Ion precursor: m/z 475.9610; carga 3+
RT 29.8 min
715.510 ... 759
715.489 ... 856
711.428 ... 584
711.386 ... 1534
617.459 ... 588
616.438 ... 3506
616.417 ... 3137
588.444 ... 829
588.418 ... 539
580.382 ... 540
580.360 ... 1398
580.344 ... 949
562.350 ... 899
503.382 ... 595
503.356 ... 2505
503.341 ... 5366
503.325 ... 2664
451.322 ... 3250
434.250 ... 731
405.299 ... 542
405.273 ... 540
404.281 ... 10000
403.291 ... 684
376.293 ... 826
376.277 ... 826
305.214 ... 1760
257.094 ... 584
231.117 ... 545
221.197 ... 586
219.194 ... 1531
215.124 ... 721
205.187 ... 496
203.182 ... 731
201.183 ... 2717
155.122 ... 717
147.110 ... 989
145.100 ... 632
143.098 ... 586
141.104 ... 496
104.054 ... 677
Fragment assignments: y1 +K(+304.21) 451.322, y2 +E 580.360, b1 +(+304.21)-V 404.281, b2 +V 503.356, b3 +L 616.438, b4 +V 715.510, y2-18 562.350, a1 376.293, a3 588.444, int VM 231.117, imm(M) 104.054, cleaved tag 305.214
ID: (+304.21)-VVLVMEK(+304.21), probability 99%
Formula: C51[13C]14H116N14[15N]2O16S; Theoretical neutral mass: 1424.8886 Da; Precursor mass error: -19.2 ppm; Backbone bonds with an ion: 6 of 6; Observed mass: 1424.861 Da; Order not shown by the fragments: none

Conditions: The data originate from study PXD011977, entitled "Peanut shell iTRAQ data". Source organism: Arachis hypogaea. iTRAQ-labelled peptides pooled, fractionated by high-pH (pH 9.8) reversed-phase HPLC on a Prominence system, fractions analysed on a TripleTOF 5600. The sample: run type: fraction series; material: shell; extract: high-pH reversed-phase peptide fraction; itraq channels: mixed treatment conditions. The digest was prepared with trypsin. Data acquired on TripleTOF 5600.